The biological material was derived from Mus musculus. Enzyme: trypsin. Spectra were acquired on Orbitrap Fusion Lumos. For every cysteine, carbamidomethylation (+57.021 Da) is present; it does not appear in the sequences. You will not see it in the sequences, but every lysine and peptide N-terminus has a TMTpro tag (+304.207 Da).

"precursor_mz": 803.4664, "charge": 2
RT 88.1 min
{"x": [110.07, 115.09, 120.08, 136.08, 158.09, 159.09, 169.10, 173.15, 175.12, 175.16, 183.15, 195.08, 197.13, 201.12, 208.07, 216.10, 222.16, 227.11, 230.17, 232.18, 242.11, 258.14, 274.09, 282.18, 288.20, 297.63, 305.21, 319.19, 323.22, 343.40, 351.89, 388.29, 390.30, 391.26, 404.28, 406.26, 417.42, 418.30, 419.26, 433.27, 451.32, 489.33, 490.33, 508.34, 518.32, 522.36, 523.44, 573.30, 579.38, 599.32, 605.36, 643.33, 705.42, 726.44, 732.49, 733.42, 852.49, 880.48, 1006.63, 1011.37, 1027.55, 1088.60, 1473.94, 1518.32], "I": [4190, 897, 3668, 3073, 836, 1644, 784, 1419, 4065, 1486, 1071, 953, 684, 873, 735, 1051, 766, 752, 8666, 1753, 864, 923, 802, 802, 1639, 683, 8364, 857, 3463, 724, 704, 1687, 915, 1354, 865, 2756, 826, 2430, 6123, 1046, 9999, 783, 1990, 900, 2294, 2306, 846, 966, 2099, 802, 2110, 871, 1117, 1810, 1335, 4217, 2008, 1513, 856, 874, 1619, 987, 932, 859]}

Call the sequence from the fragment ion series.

From precursor m/z 803.4664 and charge 2+, the neutral mass comes to 1604.918 Da.

Reading the y ions from the C-terminus, with water plus a proton (19.018) as the start:
y1 451.32: +432.30 = K(+304.21)
y2 579.38: +128.06 = Q
y3 726.44: +147.06 = F
y 1088.60: +362.16 = a gap, left open
The last y ion falls 517.33 short of MH+, which corresponds to a gap that fits G + R, or N + V, after taking off the terminal +304.21 (order open)

b series read N-terminus first; origin at a proton (1.007):
b1 419.26: +418.25 = N with the terminal +304.21
b2 518.32: +99.06 = V
b3 605.36: +87.04 = S
b4 733.42: +128.06 = Q
b5 880.48: +147.06 = F
b6 1027.55: +147.07 = F
Taking water and the last b ion from MH+ leaves 560.36 = a gap that fits K(+304.21) + Q (order open)

Assigned peptide NVSQFFQK, theoretical mass 1604.917 Da.

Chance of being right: 99%
Ions assigned:
ion	m/z
y1	451.32
y2	579.38
y3	726.44
y6	1088.60
b1	419.26
b2	518.32
b3	605.36
b4	733.42
b5	880.48
b6	1027.55
a1	391.26
a2	490.33
a4	705.42
a5	852.49
immonium F	120.08
tag ion	305.21